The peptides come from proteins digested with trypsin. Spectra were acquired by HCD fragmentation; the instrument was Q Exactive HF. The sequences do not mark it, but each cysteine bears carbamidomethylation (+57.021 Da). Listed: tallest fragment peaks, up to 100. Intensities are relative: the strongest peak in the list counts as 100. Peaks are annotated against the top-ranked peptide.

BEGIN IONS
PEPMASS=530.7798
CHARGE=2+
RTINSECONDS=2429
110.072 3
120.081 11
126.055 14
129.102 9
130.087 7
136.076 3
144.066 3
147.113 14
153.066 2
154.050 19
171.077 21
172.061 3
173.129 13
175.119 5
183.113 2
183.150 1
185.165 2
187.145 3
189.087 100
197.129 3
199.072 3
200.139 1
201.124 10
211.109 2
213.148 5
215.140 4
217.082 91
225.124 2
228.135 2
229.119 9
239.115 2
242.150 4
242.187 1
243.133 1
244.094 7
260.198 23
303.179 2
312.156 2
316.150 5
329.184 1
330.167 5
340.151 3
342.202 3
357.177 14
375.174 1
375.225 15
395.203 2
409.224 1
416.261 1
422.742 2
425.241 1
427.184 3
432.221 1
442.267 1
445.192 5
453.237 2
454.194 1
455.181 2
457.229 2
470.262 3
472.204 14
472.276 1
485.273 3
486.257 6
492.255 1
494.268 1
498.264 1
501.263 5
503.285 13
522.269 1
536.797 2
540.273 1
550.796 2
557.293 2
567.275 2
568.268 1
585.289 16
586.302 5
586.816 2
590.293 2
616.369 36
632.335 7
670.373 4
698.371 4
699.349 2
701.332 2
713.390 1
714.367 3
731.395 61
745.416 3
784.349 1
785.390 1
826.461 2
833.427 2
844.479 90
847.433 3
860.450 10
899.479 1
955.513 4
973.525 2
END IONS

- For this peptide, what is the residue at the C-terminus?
  Lysine, i.e. K.

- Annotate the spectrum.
    147.113 y1+
  260.198 y2+
  375.225 y3+
  503.285 y4+
  616.369 y5+
  731.395 y6+
  844.479 y7+
  422.742 y7++
  973.525 y8+
  217.082 b2+
  330.167 b3+
  445.192 b4+
  129.102 y1-H2O+
  130.087 y1-NH3+
  242.187 y2-H2O+
  485.273 y4-H2O+
  486.257 y4-NH3+
  713.390 y6-H2O+
  714.367 y6-NH3+
  955.513 y8-H2O+
  199.072 b2-H2O+
  312.156 b3-H2O+
  427.184 b4-H2O+
  540.273 b5-H2O+
  189.087 a2+
  522.269 precursor-NH3++
  201.124 LD-CO internal
  215.140 EL-CO internal
  225.124 EL-H2O internal
  229.119 LD internal
  242.150 LQ internal
  243.133 EL internal
  244.094 QD internal
  342.202 LDL internal
  357.177 DLQ internal
  470.262 LDLQ internal
  472.204 DLQD internal

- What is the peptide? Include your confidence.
  SELDLQDIK
Probability: 0.99